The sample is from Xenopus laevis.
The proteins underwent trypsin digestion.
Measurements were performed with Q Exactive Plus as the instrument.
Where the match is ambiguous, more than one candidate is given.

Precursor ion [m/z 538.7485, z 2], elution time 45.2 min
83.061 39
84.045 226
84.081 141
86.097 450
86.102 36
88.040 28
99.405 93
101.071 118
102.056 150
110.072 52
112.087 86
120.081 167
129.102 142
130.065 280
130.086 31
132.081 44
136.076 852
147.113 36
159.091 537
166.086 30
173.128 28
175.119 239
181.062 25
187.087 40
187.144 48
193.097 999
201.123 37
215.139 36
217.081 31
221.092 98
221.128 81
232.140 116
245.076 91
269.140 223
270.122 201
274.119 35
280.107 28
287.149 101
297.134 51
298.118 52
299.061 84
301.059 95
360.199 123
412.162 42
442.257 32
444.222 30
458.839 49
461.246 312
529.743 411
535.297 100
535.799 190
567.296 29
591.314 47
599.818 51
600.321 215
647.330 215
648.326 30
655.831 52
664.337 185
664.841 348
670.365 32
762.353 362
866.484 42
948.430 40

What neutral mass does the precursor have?
1075.482 Da, where the mass equals 2 times (m/z − 1.00728).

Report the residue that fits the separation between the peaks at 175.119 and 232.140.
Spacing 57.021 -> glycine (G), residue mass 57.021.

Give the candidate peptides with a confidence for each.
QWDWTQGR
Chance of being right: 99%
Other contenders: -

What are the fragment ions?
{"175.119": "y1", "232.140": "y2", "360.199": "y3", "461.246": "y4", "647.330": "y5", "762.353": "y6", "948.430": "y7", "444.222": "y4-17", "297.134": "b2-18", "298.118": "b2-17", "412.162": "b3-18", "101.071": "a1", "287.149": "a2", "529.743": "precursor-18(2+)", "84.045": "Imm-Q-17", "88.040": "Imm-D", "112.087": "Imm-R-17", "159.091": "Imm-W"}

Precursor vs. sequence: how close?
That is an error of -1.0 ppm, since the calculated m/z is 538.7490.

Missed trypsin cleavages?
Count: 0.

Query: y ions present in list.
y1, y2, y3, y4, y5, y6 and y7.